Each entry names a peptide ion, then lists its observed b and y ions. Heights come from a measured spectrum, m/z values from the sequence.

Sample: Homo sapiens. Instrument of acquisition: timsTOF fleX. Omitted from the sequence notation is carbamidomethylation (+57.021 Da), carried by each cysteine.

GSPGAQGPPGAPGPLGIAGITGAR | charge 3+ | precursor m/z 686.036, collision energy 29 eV
242.114	7	b3
404.225	30	y4
498.231	25	b6
513.309	78	y11(2+)
517.309	26	y5
555.252	71	b7
574.331	54	y6
590.346	100	y13(2+)
645.368	27	y7
751.428	86	y17(2+)
758.452	42	y8
779.939	6	y18(2+)
806.379	26	b10
815.473	37	y9
843.968	6	y19(2+)
877.416	84	b11
928.557	21	y10
1025.610	31	y11
1031.490	31	b13
1082.632	16	y12
1179.684	5	y13
1241.627	47	b15
1298.649	37	b16
1482.770	25	b18

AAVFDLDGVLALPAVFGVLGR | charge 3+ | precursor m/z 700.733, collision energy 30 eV
458.274	93	y9(2+)
501.314	100	y5
648.383	64	y6
732.356	44	b7
747.451	35	y7
888.446	100	b9
915.541	90	y9
1028.625	69	y10
1072.567	29	b11
1099.662	46	y11
1185.651	29	b12
1212.746	33	y12

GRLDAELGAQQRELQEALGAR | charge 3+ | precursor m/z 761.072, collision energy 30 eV
570.294	75	b11(2+)
648.344	38	b12(2+)
744.400	100	y7
755.405	82	b7
978.001	47	y18(2+)
1034.543	92	y19(2+)
1139.580	84	b11
1142.628	20	y10

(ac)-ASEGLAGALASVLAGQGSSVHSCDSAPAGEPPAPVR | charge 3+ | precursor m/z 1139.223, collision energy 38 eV
387.151	92	b4
495.772	30	y10(2+)
500.235	92	b5
571.272	11	b6
628.294	68	b7
636.383	100	y6
699.331	40	b8
812.415	33	b9
883.452	57	b10
1182.636	22	b13
1223.593	22	y25(2+)
1253.674	89	b14
1423.198	78	y30(2+)

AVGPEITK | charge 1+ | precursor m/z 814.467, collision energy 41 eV
361.245	50	y3
454.230	77	b5
567.314	100	b6
587.340	42	y5
644.361	39	y6
668.361	72	b7

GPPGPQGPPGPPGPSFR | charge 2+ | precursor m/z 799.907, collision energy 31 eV
322.187	100	y2
506.272	86	y4
534.267	60	b6
591.289	85	b7
1008.526	69	y10
1065.548	12	y11
1424.696	11	b16
1444.733	20	y15

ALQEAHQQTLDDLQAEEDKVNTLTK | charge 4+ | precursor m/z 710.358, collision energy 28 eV
248.160	57	y2
361.245	18	y3
504.249	100	b9(2+)
513.267	87	b5
524.288	73	y9(2+)
560.791	92	b10(2+)
576.335	45	y5
588.809	72	y10(2+)
624.328	67	y11(2+)
650.326	30	b6
675.404	45	y6
675.818	58	b12(2+)
688.357	45	y12(2+)
732.360	87	b13(2+)
744.899	90	y13(2+)
778.384	33	b7
796.389	21	b14(2+)
802.412	67	y14(2+)
859.926	65	y15(2+)
896.429	56	b16(2+)
906.443	36	b8
916.468	74	y16(2+)
918.525	36	y8
966.992	42	y17(2+)
1007.490	65	b9
1031.021	100	y18(2+)
1047.568	46	y9
1095.050	50	y19(2+)
1120.575	54	b10
1176.611	36	y10
1247.648	36	y11

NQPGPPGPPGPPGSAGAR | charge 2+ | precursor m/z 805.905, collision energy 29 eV
340.162	82	b3
397.183	64	b4
591.289	83	b6
648.310	12	b7
712.374	82	y8
866.448	99	y10
963.501	100	y11
1214.628	11	y14
1368.702	23	y16

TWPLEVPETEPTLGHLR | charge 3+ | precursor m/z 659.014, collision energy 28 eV
288.134	59	b2
288.203	25	y2
385.187	34	b3
397.238	43	y7(2+)
482.283	27	y4
498.271	30	b4
595.367	25	y5
625.330	67	y11(2+)
627.314	10	b5
674.865	40	y12(2+)
696.415	38	y6
726.382	26	b6
739.386	53	y13(2+)
793.468	28	y7
795.928	33	y14(2+)
844.454	100	y15(2+)
922.510	15	y8
952.477	23	b8
1023.558	4	y9
1249.654	28	y11
1348.722	18	y12

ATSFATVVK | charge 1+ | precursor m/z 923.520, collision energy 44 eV
446.297	24	y4
478.230	22	b5
517.334	22	y5
579.277	21	b6
664.403	28	y6
678.346	100	b7
777.414	30	b8

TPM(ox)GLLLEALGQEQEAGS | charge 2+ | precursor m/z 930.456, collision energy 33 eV
363.151	33	y4
491.210	72	y5
516.249	75	b5
620.252	25	y6
629.333	42	b6
742.417	79	b7
748.311	74	y7
805.332	49	y8
871.459	50	b8
918.416	100	y9
942.496	20	b9
989.453	31	y10
1055.581	28	b10
1112.602	57	b11
1231.580	44	y12
1240.661	10	b12

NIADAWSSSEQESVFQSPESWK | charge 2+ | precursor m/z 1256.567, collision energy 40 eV
646.320	25	y5
671.315	78	b6
733.352	100	y6
758.347	10	b7
1504.655	59	b14

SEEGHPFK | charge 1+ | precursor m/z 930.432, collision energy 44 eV
391.234	44	y3
528.293	57	y4
540.205	33	b5
585.314	100	y5
637.258	37	b6
714.357	61	y6
784.326	41	b7